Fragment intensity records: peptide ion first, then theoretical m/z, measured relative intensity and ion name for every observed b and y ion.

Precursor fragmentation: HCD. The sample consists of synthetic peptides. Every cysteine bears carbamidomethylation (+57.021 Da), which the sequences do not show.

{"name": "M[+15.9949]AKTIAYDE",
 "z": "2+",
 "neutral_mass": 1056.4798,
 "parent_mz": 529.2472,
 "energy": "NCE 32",
 "masses": [148.060, 219.080, 263.087, 316.675, 347.175, 398.207, 426.151, 448.222, 455.729, 561.307, 632.344, 795.407, 839.415, 910.434],
 "heights": [78, 9, 100, 3, 9, 2, 8, 12, 5, 23, 64, 23, 4, 20],
 "annotation": ["y1", "b2", "y2", "b6 2+", "b3", "b7 2+", "y3", "b4", "y8 2+", "b5", "b6", "b7", "y7", "b8"]}

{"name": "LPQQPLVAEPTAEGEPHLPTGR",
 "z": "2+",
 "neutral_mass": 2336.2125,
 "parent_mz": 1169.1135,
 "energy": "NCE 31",
 "masses": [175.119, 211.144, 339.203, 430.241, 467.261, 543.325, 564.314, 677.398, 681.344, 776.466, 777.437, 847.504, 935.987, 963.501, 976.546, 1092.543, 1112.572, 1163.580, 1264.628, 1361.681, 1490.723, 1560.790, 1561.760, 1660.829, 1773.913, 1794.902, 1870.966, 1907.986],
 "heights": [7, 20, 20, 73, 62, 13, 15, 13, 7, 20, 55, 5, 25, 18, 11, 9, 15, 4, 4, 100, 29, 5, 64, 15, 5, 5, 49, 7],
 "annotation": ["y1", "b2", "b3", "y4", "b4", "y5", "b5", "b6", "y13 2+", "b7", "y7", "b8", "y18 2+", "y9", "b9", "y10", "y21 2+", "y11", "y12", "y13", "y14", "b15", "y15", "y16", "y17", "b17", "y18", "b18"]}

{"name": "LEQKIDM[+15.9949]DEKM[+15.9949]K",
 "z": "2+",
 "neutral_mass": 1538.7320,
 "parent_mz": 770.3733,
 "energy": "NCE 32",
 "masses": [147.113, 243.134, 294.148, 371.193, 422.243, 499.287, 551.286, 585.281, 612.372, 623.803, 649.310, 666.313, 713.831, 727.398, 813.348, 928.375, 989.461, 1041.459, 1118.503, 1169.554, 1246.598],
 "heights": [18, 76, 100, 86, 30, 34, 56, 44, 83, 16, 57, 24, 36, 52, 43, 84, 45, 71, 23, 40, 56],
 "annotation": ["y1", "b2", "y2", "b3", "y3", "b4", "y4", "y9 2+", "b5", "b10 2+", "y10 2+", "y5", "y11 2+", "b6", "y6", "y7", "b8", "y8", "b9", "y9", "b10"]}

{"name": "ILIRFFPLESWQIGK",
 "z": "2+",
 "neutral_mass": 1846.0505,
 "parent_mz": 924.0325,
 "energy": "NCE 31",
 "masses": [147.113, 204.134, 227.175, 317.218, 444.279, 445.277, 496.361, 500.821, 565.342, 608.858, 631.356, 643.429, 718.388, 765.927, 790.497, 810.948, 822.469, 847.431, 867.490, 887.550, 960.515, 1000.634, 1057.568, 1129.677, 1204.636, 1216.709, 1351.704, 1402.788, 1530.847, 1643.931, 1700.952],
 "heights": [28, 100, 16, 85, 9, 19, 13, 2, 13, 9, 11, 10, 29, 9, 78, 3, 2, 3, 3, 7, 3, 34, 28, 81, 4, 80, 3, 46, 41, 18, 6],
 "annotation": ["y1", "y2", "b2", "y3", "b7 2+", "y4", "b4", "b8 2+", "b9 2+", "b10 2+", "y5", "b5", "y6", "b12 2+", "b6", "y13 2+", "b13 2+", "y7", "y14 2+", "b7", "y8", "b8", "y9", "b9", "y10", "b10", "y11", "b11", "b12", "b13", "b14"]}

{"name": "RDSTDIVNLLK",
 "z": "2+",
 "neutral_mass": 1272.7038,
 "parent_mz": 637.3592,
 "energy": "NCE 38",
 "masses": [147.113, 260.197, 272.135, 344.667, 359.167, 373.281, 394.201, 451.222, 460.215, 487.324, 507.764, 575.242, 586.392, 688.326, 699.476, 787.394, 901.437, 1014.521, 1127.605],
 "heights": [43, 29, 6, 6, 1, 6, 7, 2, 3, 5, 5, 100, 1, 94, 1, 48, 95, 22, 5],
 "annotation": ["y1", "y2", "b2", "b6 2+", "b3", "y3", "b7 2+", "b8 2+", "b4", "y4", "b9 2+", "b5", "y5", "b6", "y6", "b7", "b8", "b9", "b10"]}

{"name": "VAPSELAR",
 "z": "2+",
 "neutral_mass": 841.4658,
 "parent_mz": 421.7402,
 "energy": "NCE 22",
 "masses": [171.113, 336.687, 372.206, 488.283, 575.315, 672.367, 743.405],
 "heights": [8, 100, 4, 2, 4, 21, 1],
 "annotation": ["b2", "y6 2+", "y7 2+", "y4", "y5", "y6", "y7"]}

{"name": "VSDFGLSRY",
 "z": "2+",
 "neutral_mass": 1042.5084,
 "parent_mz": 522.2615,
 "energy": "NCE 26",
 "masses": [182.081, 187.108, 302.135, 338.182, 371.698, 425.214, 429.211, 431.725, 449.203, 472.727, 506.225, 538.298, 595.320, 619.309, 742.388, 857.415, 862.442, 944.447],
 "heights": [4, 43, 36, 4, 6, 29, 3, 4, 7, 4, 4, 18, 100, 3, 54, 89, 4, 73],
 "annotation": ["y1", "b2", "b3", "y2", "y6 2+", "y3", "y7 2+", "b8 2+", "b4", "y8 2+", "b5", "y4", "y5", "b6", "y6", "y7", "b8", "y8"]}

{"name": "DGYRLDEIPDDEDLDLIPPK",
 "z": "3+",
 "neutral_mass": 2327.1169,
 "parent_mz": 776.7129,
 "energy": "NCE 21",
 "masses": [147.113, 244.166, 341.218, 425.190, 454.302, 481.733, 530.259, 567.386, 682.413, 683.840, 709.807, 720.331, 740.383, 795.497, 823.863, 849.374, 881.376, 910.524, 937.918, 962.458, 994.460, 1039.567, 1154.594, 1174.537, 1269.621, 1366.674],
 "heights": [2, 5, 96, 6, 2, 5, 1, 2, 5, 100, 2, 2, 4, 4, 2, 27, 19, 6, 21, 79, 15, 2, 2, 1, 4, 18],
 "annotation": ["y1", "y2", "y3", "b7 2+", "y4", "b8 2+", "b9 2+", "y5", "y6", "y12 2+", "b12 2+", "b6", "y13 2+", "y7", "b14 2+", "b7", "b15 2+", "y8", "b16 2+", "b8", "b17 2+", "y9", "y10", "b10", "y11", "y12"]}

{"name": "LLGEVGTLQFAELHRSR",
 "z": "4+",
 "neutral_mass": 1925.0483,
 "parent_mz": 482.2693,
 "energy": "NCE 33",
 "masses": [175.119, 227.175, 262.151, 278.159, 284.197, 334.701, 399.222, 413.239, 418.252, 434.741, 508.275, 512.308, 569.329, 572.305, 628.847, 668.395, 670.377, 679.370, 707.881, 757.415, 821.937, 850.447, 868.475],
 "heights": [6, 13, 5, 3, 3, 13, 13, 6, 2, 36, 100, 4, 2, 75, 25, 3, 5, 10, 49, 19, 1, 5, 2],
 "annotation": ["y1", "b2", "y2", "y4 2+", "b3", "y5 2+", "y6 2+", "b4", "y3", "y7 2+", "y8 2+", "b5", "b6", "y9 2+", "y10 2+", "y5", "b7", "y11 2+", "y12 2+", "y13 2+", "y14 2+", "y15 2+", "y7"]}